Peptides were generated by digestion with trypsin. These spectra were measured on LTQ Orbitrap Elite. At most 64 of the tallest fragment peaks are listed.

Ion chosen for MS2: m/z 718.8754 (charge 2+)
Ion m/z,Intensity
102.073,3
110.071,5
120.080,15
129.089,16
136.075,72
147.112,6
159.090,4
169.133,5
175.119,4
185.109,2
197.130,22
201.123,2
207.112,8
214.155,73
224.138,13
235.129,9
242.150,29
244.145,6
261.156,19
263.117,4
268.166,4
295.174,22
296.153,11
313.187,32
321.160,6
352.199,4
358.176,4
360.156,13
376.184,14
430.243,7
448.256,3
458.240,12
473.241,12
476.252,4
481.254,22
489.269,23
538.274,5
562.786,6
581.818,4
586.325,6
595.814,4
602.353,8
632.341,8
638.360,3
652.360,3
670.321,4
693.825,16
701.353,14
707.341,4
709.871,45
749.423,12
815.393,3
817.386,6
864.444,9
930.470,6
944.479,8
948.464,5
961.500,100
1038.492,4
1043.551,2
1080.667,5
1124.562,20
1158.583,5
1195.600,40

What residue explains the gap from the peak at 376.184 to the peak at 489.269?
The gap is 113.085, which matches leucine or isoleucine (L/I), residue mass 113.084.

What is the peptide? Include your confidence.
QIAYPDFILDNK
Estimated confidence: 0.99

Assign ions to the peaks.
{"147.112": "y1", "261.156": "y2", "376.184": "y3", "489.269": "y4", "602.353": "y5", "749.423": "y6", "864.444": "y7", "961.500": "y8", "481.254": "y8++", "1124.562": "y9", "562.786": "y9++", "1195.600": "y10", "242.150": "b2", "313.187": "b3", "476.252": "b4", "358.176": "y3-H2O", "944.479": "y8-NH3", "224.138": "b2-H2O", "295.174": "b3-H2O", "458.240": "b4-H2O", "670.321": "b6-H2O", "817.386": "b7-H2O", "930.470": "b8-H2O", "1043.551": "b9-H2O", "1158.583": "b10-H2O", "214.155": "a2", "448.256": "a4", "709.871": "precursor-H2O++", "360.156": "internal-PDF", "473.241": "internal-PDFI", "586.325": "internal-PDFIL", "701.353": "internal-PDFILD", "120.080": "immonium F", "136.075": "immonium Y"}